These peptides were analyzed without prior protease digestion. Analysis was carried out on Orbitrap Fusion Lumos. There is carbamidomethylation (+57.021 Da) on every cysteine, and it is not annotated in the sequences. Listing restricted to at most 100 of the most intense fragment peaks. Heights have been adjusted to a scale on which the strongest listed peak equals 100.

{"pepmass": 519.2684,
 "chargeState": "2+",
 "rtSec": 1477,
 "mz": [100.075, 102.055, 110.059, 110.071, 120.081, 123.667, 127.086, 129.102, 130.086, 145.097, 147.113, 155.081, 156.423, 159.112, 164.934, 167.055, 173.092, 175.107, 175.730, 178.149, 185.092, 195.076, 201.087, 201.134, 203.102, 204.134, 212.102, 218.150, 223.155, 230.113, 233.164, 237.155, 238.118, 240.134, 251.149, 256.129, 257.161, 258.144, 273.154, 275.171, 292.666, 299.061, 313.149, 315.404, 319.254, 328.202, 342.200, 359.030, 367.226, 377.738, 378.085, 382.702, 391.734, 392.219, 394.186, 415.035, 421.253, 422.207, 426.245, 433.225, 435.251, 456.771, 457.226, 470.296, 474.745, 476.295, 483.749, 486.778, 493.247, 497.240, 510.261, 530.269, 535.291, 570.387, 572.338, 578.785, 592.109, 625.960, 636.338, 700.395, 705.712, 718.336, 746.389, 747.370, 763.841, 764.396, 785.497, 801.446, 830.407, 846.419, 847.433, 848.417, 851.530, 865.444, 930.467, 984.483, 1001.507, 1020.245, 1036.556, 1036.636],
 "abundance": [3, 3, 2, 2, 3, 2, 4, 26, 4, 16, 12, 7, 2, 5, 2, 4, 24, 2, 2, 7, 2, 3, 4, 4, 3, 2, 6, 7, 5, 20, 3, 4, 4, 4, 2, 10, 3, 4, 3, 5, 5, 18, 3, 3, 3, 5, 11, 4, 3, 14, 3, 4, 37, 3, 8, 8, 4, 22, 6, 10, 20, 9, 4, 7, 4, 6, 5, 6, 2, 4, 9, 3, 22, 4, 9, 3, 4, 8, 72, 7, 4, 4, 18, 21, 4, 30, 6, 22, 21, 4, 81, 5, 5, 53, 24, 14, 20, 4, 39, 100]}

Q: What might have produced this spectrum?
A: ATTQTIM(ox)QK
Confidence: 0.99

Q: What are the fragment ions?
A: 129.102: y1-H2O; 130.086: y1-NH3; 145.097: a2; 147.113: y1; 155.081: b2-H2O; 173.092: b2; 175.107: internal-TT-CO; 185.092: internal-TT-H2O; 203.102: internal-TT; 212.102: internal-TQ-H2O; 230.113: internal-TQ; 256.129: b3-H2O; 257.161: y2-H2O; 258.144: y2-NH3; 275.171: y2; 382.702: y6^2; 422.207: y3; 433.225: y7^2; 474.745: y8-H2O^2; 483.749: y8^2; 510.261: precursor-H2O^2; 535.291: y4; 572.338: y5-CH4SO; 636.338: y5; 700.395: y6-CH4SO; 746.389: y6-H2O; 747.370: y6-NH3; 764.396: y6; 801.446: y7-CH4SO; 847.433: y7-H2O; 848.417: y7-NH3; 865.444: y7

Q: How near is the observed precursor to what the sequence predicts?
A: The calculated m/z equals 519.2684; accordingly, the error equals 0.0 ppm.

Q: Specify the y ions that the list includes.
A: y1, y2, y3, y4, y5, y6, y7 and y8.

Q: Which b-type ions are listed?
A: b2.